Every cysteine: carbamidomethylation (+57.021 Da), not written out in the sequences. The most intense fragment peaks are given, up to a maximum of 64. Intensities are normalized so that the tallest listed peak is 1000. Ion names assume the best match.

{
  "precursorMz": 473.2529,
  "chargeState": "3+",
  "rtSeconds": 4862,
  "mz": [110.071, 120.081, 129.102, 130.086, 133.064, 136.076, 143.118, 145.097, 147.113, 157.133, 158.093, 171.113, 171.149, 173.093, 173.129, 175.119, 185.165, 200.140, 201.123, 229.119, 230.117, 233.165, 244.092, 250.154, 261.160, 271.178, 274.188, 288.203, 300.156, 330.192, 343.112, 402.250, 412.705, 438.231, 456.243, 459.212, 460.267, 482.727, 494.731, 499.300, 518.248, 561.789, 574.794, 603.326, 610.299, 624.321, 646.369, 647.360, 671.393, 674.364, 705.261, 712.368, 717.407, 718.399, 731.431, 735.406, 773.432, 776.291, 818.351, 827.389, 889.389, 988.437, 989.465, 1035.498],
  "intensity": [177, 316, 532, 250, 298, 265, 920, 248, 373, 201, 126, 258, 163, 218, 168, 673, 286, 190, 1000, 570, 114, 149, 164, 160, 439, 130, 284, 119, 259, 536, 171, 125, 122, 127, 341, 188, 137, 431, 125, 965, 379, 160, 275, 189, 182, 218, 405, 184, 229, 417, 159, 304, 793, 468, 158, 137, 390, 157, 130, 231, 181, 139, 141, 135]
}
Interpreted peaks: 143.118 = a2; 129.102 = y1-H2O; 482.727 = y8++; 518.248 = y9++; 147.113 = y1; 712.368 = y6; 574.794 = y10++; 171.113 = b2; 130.086 = y1-NH3; 827.389 = y7; 624.321 = y11++; 110.071 = imm. H; 1035.498 = y9
Best hit: AVVLAHDHDEAIK (prob. 0.99)
Calculated mass: 1416.7361 Da | Explained intensity: 24% | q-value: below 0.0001 | Species: Mycobacterium tuberculosis | Precursor neutral mass: 1416.737 Da | Order taken from the database: A1-V2, H8-I12
Looks chimeric with: DLAFPGGIR/2 at m/z 473.26, with 175.119 = y1; 229.119 = b2; 288.203 = y2; 300.156 = b3; 499.300 = y5; 646.369 = y6; 717.407 = y7

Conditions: The sample material stems from Mycobacterium tuberculosis H37Rv. Protease for the digest: trypsin. The experiment used Orbitrap Eclipse as its mass spectrometer.